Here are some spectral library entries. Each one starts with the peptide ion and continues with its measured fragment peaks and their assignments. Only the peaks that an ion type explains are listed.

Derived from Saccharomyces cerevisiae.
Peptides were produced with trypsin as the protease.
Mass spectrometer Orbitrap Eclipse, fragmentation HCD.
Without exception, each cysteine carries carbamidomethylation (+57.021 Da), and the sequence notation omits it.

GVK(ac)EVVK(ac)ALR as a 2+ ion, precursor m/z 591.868
126.092 66 Imm-K(ac)-NH3
129.102 25 a2
143.118 5 Imm-K(ac)
157.098 7 b2
175.120 17 y1
242.151 2 K(ac)A internal
270.182 4 VK(ac) internal
272.162 10 K(ac)E-CO internal
282.146 7 K(ac)E-H2O internal
288.204 8 y2
300.157 21 K(ac)E internal
327.204 30 b3
359.241 16 y3
399.225 14 VK(ac)E internal
456.247 10 b4
498.294 3 VK(ac)EV internal
513.820 25 y8²⁺
527.321 3 a5
529.347 28 y4
555.315 4 b5
628.416 53 y5
727.485 70 y6
838.516 5 y7-H2O
856.527 100 y7
1026.633 38 y8
Certainty: 0.90

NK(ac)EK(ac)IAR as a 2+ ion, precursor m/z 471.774
112.087 3 Imm-R-NH3
126.091 89 Imm-K(ac)-NH3
143.118 4 Imm-K(ac)
157.134 3 IA-CO internal
158.093 5 y1-NH3
175.119 30 y1
185.129 6 IA internal
229.130 3 y2-NH3
246.157 25 y2
268.130 6 b2-NH3
272.161 3 K(ac)E-CO internal
282.146 8 K(ac)E-H2O internal
285.157 25 b2
300.157 9 K(ac)E internal
342.214 3 y3-NH3
359.241 20 y3
397.173 2 b3-NH3
414.199 6 b3
414.752 8 y6²⁺
529.346 50 y4
640.378 19 y5-H2O
658.389 100 y5
828.495 10 y6
Certainty: 0.90